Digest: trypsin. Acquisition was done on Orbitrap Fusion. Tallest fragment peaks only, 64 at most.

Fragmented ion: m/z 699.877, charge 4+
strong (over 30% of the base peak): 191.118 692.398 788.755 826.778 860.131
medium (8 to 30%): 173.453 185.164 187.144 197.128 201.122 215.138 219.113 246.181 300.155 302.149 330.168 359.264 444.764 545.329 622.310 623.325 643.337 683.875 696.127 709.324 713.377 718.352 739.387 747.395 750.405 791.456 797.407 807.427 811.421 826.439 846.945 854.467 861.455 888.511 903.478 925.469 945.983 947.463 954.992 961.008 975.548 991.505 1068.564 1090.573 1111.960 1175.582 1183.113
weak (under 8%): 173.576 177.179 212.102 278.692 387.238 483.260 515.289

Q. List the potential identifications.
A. AFTLDLSKDLAQQFKDSPVFGELVK 0.99

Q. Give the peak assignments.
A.
internal TL-CO 187.144
a2 191.118
internal PV 197.128
internal LS 201.122
internal TL 215.138
b2 219.113
y2 246.181
internal DLA 300.155
b3-H2O 302.149
y3 359.264
y7-H2O^2 387.238
y8^2 444.764
y5 545.329
b6-H2O 643.337
y6 692.398
y13^2 747.395
y20^3 750.405
y21^3 788.755
y7 791.456
y14^2 811.421
y22^3 826.439
y22^3+i 826.778
y15^2 846.945
y23^3 860.131
y8 888.511
y16^2 903.478
b17-H2O^2 945.983
b17^2 954.992
y17^2 961.008
y9 975.548
b9 991.505
y19^2 1068.564
y10 1090.573

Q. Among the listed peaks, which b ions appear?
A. b2, b9 and b17.

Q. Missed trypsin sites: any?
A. Missed cleavages: 2; C-terminal to K8 and K15.